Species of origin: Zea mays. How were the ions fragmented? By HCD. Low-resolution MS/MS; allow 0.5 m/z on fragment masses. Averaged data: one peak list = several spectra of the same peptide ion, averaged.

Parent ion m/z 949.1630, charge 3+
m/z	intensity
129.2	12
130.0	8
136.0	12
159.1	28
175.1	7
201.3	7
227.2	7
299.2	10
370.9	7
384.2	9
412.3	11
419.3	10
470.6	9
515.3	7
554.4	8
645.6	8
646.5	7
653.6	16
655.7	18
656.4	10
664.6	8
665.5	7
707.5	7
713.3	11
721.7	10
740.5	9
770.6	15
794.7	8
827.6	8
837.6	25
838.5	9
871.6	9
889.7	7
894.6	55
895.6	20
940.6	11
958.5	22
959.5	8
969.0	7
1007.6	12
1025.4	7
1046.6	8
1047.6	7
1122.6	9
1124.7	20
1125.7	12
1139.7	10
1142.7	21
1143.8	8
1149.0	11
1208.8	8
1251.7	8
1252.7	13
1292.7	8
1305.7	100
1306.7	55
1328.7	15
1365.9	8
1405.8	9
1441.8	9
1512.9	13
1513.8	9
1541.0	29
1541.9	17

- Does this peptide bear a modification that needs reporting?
  None to report.

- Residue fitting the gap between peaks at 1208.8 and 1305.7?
  Spacing 96.9 -> proline (P), residue mass 97.1.

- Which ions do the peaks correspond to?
  129.2: a1+, 159.1: immonium W, 370.9: y7++, 419.3: y8++, 515.3: y4+, 554.4: b5+, 653.6: y13++, 721.7: b13++, 740.5: y7+, 770.6: b7+, 837.6: y8+, 838.5: y8+ M+1, 871.6: b8+, 894.6: y9+, 895.6: y9+ M+1, 940.6: b9-H2O+, 958.5: b9+, 959.5: b9+ M+1, 1007.6: y10+, 1124.7: b11-H2O+, 1142.7: b11+, 1143.8: b11+ M+1, 1208.8: y12+, 1305.7: y13+, 1306.7: y13+ M+1, 1328.7: b12+, 1441.8: b13+, 1541.0: b14+, 1541.9: b14+ M+1

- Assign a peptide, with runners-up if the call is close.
  RGNLITDTSPSWLVPSNIGPPGAGPWR (0.99)

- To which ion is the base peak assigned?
  It is y13+ at m/z 1305.7: the last 13 residues (PSNIGPPGAGPWR), charge 1+.

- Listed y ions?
  y4, y7, y8, y9, y10, y12 and y13.

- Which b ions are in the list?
  b5, b7, b8, b9, b11, b12, b13 and b14.

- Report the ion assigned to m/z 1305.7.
  The peak at m/z 1305.7 comes from y13+, that is, the last 13 residues (PSNIGPPGAGPWR), charge 1+.